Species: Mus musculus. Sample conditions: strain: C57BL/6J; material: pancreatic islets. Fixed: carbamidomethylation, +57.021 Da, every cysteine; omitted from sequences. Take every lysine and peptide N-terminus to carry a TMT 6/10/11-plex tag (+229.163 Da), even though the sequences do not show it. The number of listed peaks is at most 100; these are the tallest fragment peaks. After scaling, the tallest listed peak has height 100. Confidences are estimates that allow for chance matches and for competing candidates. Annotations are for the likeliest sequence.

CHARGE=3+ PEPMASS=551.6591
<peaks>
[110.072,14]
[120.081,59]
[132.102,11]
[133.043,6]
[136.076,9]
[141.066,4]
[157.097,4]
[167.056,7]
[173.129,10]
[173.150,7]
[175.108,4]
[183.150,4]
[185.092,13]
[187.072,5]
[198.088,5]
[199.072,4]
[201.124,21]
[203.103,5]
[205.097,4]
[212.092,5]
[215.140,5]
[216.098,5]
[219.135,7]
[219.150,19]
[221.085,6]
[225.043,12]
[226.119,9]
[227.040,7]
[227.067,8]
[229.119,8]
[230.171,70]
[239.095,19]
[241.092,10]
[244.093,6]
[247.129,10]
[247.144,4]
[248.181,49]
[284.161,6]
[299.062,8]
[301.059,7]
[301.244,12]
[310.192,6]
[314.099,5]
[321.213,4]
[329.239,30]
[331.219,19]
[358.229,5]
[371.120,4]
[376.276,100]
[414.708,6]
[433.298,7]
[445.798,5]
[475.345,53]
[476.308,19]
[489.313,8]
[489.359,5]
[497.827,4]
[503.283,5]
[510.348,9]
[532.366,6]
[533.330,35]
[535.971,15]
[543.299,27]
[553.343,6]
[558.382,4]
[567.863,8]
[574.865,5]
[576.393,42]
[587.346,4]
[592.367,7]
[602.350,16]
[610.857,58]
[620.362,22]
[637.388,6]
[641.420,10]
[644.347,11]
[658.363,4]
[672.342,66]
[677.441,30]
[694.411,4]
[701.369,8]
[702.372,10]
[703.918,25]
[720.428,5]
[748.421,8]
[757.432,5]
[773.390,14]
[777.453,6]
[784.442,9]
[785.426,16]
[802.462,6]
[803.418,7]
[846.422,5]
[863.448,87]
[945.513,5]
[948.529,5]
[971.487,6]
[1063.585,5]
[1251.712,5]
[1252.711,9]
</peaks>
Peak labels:
y1+: 376.276
y2+: 475.345
y3+: 576.393
y4+: 677.441
b1+: 329.239
b2+: 476.308
b3+: 533.330
b4+: 620.362
b5+: 748.421
b6+: 863.448
y3-H2O+: 558.382
b4-H2O+: 602.350
b6-NH3+: 846.422
a1+: 301.244
a4+: 592.367
a5+: 720.428
imm F: 120.081
whole tag: 230.171
Sequence: VFGSQN[+0.9840]LTTVK (95%)
Mods: deamidation on N6 | Elemental formula: C69[13C]8H127N15[15N]2O22 | Error: +0.2 ppm | Matched intensity: 43% | Bond coverage: 10 of 10 | From protein: Hypoxia up-regulated protein 1 (Hyou1, Q9JKR6) | Taxon: Mus musculus